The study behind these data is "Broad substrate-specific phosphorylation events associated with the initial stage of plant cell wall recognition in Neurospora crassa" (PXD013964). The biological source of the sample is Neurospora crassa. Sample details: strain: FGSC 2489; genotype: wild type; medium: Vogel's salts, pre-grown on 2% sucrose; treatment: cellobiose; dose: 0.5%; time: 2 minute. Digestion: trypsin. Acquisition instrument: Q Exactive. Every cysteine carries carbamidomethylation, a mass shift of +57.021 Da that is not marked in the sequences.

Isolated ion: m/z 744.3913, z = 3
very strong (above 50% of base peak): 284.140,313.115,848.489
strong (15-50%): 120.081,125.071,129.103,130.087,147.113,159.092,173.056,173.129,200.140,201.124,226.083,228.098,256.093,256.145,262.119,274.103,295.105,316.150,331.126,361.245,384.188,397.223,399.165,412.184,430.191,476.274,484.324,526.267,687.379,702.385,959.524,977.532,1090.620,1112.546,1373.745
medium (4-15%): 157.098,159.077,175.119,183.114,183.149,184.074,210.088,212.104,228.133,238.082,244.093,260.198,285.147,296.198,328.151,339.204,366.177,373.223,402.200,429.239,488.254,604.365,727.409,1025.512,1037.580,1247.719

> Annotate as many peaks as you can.
147.113 y1
260.198 y2
361.245 y3
476.274 y4
604.365 y5
848.489 y7
977.532 y8
1090.620 y9
1373.745 y11
687.379 y11^2
173.056 b2
274.103 b3
331.126 b4
430.191 b5
129.103 y1-18
130.087 y1-17
959.524 y8-18
256.093 b3-18
313.115 b4-18
412.184 b5-18
402.200 a5
157.098 int. GV
159.077 int. GT
173.129 int. LS-28
183.114 int. LS-18
201.124 int. LS
256.145 int. PW-28
284.140 int. PW
316.150 int. SID
373.223 int. PFK
397.223 int. PWL
399.165 int. DPW
488.254 int. PFKD
526.267 int. PWLE
702.385 int. PFKDTL
120.081 imm(F)
159.092 imm(W)

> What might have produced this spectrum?
DGTGVLSIDPWLEPFKDTLK [0.99]

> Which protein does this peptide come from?
1,4-alpha-glucan-branching enzyme (NCU05429, V5IQZ6), residues 26 to 45.

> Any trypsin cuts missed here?
1, located after K16.

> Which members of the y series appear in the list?
y1, y2, y3, y4, y5, y7, y8, y9 and y11.

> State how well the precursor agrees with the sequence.
0.0 ppm, based on a calculated m/z of 744.3913.